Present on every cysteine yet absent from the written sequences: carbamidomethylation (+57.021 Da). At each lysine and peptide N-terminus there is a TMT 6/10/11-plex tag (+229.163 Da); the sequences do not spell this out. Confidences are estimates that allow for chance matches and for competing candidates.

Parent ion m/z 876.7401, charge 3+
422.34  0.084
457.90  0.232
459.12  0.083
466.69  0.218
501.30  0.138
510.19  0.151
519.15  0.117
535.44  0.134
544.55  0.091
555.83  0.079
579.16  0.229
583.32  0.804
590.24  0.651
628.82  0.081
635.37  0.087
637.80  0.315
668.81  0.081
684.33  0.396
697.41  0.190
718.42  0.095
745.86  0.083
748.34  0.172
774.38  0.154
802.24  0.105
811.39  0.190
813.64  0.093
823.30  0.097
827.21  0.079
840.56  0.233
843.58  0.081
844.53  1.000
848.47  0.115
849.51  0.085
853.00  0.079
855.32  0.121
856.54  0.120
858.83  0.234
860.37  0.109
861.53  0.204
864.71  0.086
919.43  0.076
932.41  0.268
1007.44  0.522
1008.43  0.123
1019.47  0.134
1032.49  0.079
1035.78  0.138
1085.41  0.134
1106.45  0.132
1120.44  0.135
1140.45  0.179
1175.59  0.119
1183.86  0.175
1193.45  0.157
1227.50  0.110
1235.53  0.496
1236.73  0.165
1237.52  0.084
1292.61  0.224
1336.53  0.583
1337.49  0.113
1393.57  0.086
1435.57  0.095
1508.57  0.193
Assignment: DSSAPSSASSSVTDLYCTPHSSR 0.99
Formula: C104[13C]4H171N30[15N]O43S | Share of listed intensity explained: 65% | Bond coverage: 17 of 22 | Measured neutral mass: 2627.198 Da | Order not fixed by the main ion series: D1-S3, P5-S6, P19-H20
Annotated peaks: 844.53 [y7] | 583.32 [y5] | 590.24 [b4] | 1336.53 [y11] | 1007.44 [y8] | 1235.53 [y10] | 684.33 [y6] | 637.80 [b12-H2O^2] | 932.41 [b8] | 1292.61 [b12] | 861.53 [b7] | 1508.57 [b14] | 697.41 [b13^2] | 811.39 [b15^2] | 1140.45 [b20^2] | 1193.45 [b11] | 774.38 [b6] | 1120.44 [y9] | 1019.47 [b9] | 1106.45 [b10] | 1008.43 [y8 13C] | 519.15 [b3] | 1337.49 [y11 13C] | 1227.50 [b22^2] | 718.42 [y12^2] | 1435.57 [y12] | 1393.57 [b13] | 745.86 [b14-H2O^2] | 668.81 [y11^2] | 827.21 [y7-NH3]

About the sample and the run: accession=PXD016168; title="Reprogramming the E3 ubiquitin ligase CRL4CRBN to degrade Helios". Origin (species): Homo sapiens. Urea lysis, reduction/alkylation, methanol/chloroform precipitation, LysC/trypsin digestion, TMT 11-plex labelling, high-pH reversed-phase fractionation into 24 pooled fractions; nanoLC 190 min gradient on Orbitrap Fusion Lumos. Proteins were cut into peptides with trypsin. Recorded with CID fragmentation (instrument: Orbitrap Fusion Lumos). Fragment m/z values are accurate only to about 0.5.